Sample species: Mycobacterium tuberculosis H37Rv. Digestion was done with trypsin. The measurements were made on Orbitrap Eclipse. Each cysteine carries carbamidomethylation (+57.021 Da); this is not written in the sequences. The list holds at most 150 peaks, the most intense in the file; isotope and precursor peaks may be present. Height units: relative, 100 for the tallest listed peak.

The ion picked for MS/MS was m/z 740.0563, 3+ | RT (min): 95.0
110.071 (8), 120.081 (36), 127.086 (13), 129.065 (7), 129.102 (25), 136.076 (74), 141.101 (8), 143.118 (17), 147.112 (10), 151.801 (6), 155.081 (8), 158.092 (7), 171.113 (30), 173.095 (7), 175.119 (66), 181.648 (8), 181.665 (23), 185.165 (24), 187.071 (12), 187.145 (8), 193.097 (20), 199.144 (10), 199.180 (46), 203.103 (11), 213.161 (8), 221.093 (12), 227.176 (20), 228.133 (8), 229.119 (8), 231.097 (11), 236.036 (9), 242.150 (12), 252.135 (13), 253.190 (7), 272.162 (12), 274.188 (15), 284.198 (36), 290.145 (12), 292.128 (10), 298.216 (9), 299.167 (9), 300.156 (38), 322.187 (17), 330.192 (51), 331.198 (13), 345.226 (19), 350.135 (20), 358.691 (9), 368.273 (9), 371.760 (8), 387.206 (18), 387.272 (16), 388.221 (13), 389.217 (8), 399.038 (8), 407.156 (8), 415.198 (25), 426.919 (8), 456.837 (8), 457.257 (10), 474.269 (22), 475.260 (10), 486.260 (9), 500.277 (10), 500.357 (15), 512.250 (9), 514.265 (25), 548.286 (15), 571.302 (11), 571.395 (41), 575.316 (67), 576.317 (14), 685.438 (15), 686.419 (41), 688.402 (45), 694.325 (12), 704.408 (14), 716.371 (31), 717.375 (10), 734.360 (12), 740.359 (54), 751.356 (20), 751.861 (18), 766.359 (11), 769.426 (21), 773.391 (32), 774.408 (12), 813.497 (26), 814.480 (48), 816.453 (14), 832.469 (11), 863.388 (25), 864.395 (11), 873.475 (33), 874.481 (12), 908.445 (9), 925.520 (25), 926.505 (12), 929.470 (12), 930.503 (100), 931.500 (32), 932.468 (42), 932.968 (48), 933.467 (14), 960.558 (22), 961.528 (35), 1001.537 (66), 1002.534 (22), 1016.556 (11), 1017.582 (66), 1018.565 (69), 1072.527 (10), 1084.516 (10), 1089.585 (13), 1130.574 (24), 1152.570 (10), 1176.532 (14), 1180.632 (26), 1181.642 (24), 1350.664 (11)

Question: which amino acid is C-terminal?
That is arginine (R).

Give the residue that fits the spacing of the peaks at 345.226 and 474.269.
Gap of 129.043 observed, consistent with residue mass 129.043 for glutamate (E).

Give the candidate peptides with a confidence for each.
* LIGAPPGYVGYEAGGQLTEAVR [99%]

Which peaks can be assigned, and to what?
136.076  imm. Y
158.092  y1-NH3
175.119  y1
199.180  a2
227.176  b2
242.150  int. IGA
252.135  int. PPG
274.188  y2
284.198  b3
300.156  int. EAV
345.226  y3
350.135  int. GYE
415.198  int. PPGY
474.269  y4
514.265  int. PPGYV
575.316  y5
576.317  y5 iso1
688.402  y6
716.371  y14-H2O²⁺
769.426  b8
816.453  y7
873.475  y8
874.481  y8 iso1
925.520  b10
930.503  y9
931.500  y9 iso1
932.468  y18²⁺
932.968  y18²⁺ iso1
933.467  y18²⁺ iso2
1001.537  y10
1002.534  y10 iso1
1130.574  y11
1350.664  y13

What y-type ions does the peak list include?
y1, y2, y3, y4, y5, y6, y7, y8, y9, y10, y11, y13 and y18.